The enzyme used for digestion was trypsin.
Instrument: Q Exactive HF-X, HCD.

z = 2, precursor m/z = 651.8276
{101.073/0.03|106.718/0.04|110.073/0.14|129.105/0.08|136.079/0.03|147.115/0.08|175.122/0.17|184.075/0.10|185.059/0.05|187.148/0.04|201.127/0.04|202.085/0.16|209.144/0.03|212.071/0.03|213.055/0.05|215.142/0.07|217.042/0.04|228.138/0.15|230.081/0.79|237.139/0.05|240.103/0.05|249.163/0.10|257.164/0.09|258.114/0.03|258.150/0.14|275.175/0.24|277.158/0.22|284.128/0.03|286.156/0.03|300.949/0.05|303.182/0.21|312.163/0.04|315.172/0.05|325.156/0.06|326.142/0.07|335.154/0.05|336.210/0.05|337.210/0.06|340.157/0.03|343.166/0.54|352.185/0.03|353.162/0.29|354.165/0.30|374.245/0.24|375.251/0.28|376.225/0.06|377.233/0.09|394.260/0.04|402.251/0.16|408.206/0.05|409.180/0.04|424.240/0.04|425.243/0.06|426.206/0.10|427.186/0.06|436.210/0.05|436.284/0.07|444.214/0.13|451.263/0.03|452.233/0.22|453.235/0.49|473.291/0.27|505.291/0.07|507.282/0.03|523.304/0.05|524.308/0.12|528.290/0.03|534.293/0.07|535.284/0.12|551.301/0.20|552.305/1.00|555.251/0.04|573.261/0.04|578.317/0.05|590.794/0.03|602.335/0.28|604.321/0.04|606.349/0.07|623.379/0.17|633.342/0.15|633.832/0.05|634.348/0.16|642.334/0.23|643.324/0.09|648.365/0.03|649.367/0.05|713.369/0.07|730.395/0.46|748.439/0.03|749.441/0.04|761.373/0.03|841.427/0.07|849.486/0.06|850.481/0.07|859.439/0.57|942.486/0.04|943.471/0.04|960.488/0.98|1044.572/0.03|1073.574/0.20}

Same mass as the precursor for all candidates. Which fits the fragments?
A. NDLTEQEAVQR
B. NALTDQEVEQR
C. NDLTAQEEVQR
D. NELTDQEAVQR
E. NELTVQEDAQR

A, namely NDLTEQEAVQR. Matched b and y ion counts: 13 for A, 2 for B, 9 for C, 7 for D and 2 for E.

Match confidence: confident, 99%
Annotation:
101.073  immonium Q
175.122  y1
187.148  int LT-CO
202.085  a2
212.071  b2-H2O
213.055  b2-NH3
215.142  int LT
228.138  int VQ
230.081  b2
240.103  int EQ-H2O
258.114  int EQ
286.156  y2-NH3
303.182  y2
315.172  a3
325.156  b3-H2O
326.142  b3-NH3
343.166  b3
402.251  y3
426.206  b4-H2O
427.186  b4-NH3
444.214  b4
473.291  y4
528.290  y9-H2O++
555.251  b5-H2O
573.261  b5
602.335  y5
713.369  y6-NH3
730.395  y6
841.427  y7-H2O
859.439  y7
942.486  y8-H2O
960.488  y8
1073.574  y9